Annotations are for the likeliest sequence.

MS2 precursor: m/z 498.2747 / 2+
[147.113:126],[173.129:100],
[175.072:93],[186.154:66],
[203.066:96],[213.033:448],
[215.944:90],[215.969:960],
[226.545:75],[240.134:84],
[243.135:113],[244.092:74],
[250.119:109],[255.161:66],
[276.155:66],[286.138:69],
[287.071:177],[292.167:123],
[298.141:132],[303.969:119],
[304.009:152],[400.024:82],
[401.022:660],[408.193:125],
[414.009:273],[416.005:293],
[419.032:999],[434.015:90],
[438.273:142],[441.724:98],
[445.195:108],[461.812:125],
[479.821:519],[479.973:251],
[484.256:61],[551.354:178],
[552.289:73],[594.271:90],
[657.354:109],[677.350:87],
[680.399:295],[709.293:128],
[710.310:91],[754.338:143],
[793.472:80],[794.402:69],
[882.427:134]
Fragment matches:
147.113 y1
175.072 a2
203.066 b2
298.141 b3-H2O
438.273 y3
445.195 b4
551.354 y4
680.399 y5
793.472 y6
Top hit: DSLEIYKK [0.90]
Modified residues: none
Formula: C45H74N10O15
Matched intensity: 14%
Bond coverage: 5 of 7
Measured neutral mass: 994.535 Da
Stretches of unproven order: D1-S2, Y6-K7

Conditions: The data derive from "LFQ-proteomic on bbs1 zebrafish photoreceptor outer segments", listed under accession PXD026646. The sample was prepared from Danio rerio. Recorded for this sample: material: photoreceptor outer segments (retina); genotype: bbs1 knockout; time: adult, 5 months; extract: sucrose gradient enriched outer segments. Proteins were cut into peptides with trypsin. Instrument: Q Exactive HF; fragmentation: HCD.